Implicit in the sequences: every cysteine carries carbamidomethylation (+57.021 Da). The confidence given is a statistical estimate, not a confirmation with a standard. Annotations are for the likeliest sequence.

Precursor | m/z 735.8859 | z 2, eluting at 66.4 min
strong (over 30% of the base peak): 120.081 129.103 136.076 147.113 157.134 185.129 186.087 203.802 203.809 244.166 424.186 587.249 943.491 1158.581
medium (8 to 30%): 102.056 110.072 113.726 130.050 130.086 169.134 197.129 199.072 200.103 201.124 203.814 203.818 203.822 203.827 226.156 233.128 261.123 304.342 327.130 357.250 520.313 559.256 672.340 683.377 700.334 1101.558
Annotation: y1 +K at 147.113, y2 +P at 244.166, y3 +L at 357.250, y4 +Y at 520.313, y5 +Y at 683.377, y7 +PY at 943.491, y9 +SA at 1101.558, y10 +G at 1158.581, b2 +LA at 185.129, y1-18 at 129.103, y1-17 at 130.086, y2-18 at 226.156, a2 at 157.134, QG internal at 186.087, AQ internal at 200.103, PY-28 internal at 233.128, PY internal at 261.123, PYY internal at 424.186, PYYY internal at 587.249, PYYYL internal at 700.334, imm. Y at 136.076
Putative peptide: LAQGSAPYYYLPK
ID confidence: 99%
Competing matches: n/a
Modifications: none
Molecular formula: C71H103N15O19
Calculated mass: 1469.7555 Da
Precursor error: +1.2 ppm
Explained intensity: 65%
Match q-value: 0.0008

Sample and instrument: Enzyme used for proteolysis: trypsin. These spectra were measured on Q Exactive.